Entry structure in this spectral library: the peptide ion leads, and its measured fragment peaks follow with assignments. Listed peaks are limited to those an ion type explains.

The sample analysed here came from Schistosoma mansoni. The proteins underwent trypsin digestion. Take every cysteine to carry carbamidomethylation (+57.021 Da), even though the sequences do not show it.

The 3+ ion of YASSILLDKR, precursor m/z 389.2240
84.08	10	Imm-K-NH3
86.10	67	Imm-L/I
112.09	2	Imm-R-NH3
136.08	100	Imm-Y
147.08	1	int(SS-CO)
157.06	2	int(SS-H2O)
158.09	3	y1-NH3+
159.08	2	int(AS)
173.13	11	int(SI-CO)
175.07	1	int(SS)
175.12	24	y1+
199.18	5	int(IL-CO)
201.12	6	int(SI)
207.11	21	a2+
227.18	2	int(IL)
228.10	5	int(ASS-H2O)
235.11	4	b2+
246.11	1	int(ASS)
270.14	7	int(SSI-H2O)
286.19	1	y2-NH3+
288.16	2	int(SSI)
303.21	53	y2+
418.24	10	y3+
531.33	22	y4+
644.41	47	y5+
757.49	13	y6+
844.52	8	y7+
Probability: 99%

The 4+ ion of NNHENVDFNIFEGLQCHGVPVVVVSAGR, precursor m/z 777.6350
215.11	1	y2-NH3+
235.11	3	int(DF-CO)
242.15	1	int(LQ)
262.12	5	int(FN)
263.10	1	int(DF)
267.11	1	int(HE)
277.12	2	int(FE)
296.20	3	int(VPV)
303.18	1	y3+
334.14	3	int(FEG)
348.14	1	b3-H2O+
366.15	2	b3+
390.21	15	y4+
395.26	2	int(VPVV)
454.19	2	int(CHGV)
489.28	19	y5+
495.19	3	b4+
588.35	24	y6+
609.24	9	b5+
687.41	22	y7+
691.28	3	b6-NH3+
708.31	10	b6+
786.49	2	y8+
806.30	2	b7-NH3+
823.33	20	b7+
883.54	100	y9+
955.99	6	y18++
970.40	13	b8+
982.60	2	y10+
1039.62	34	y11+
1067.42	7	b9-NH3+
1084.44	37	b9+
1176.68	19	y12+
1197.52	10	b10+
1336.72	3	y13+
Probability: 99%

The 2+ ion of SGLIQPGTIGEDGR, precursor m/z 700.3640
101.07	3	Imm-Q
175.12	4	y1+
199.18	1	int(LI-CO)
227.18	1	int(LI)
230.15	2	a3+
232.14	11	y2+
242.15	4	int(IQ)
258.14	30	b3+
343.23	4	a4+
347.17	3	y3+
371.23	5	b4+
481.28	1	b5-H2O+
533.23	8	y5+
646.32	4	y6+
747.36	2	y7+
804.38	8	y8+
883.43	3	y9-H2O+
901.44	100	y9+
1011.48	3	y10-H2O+
1012.47	16	y10-NH3+
1029.50	11	y10+
Probability: 99%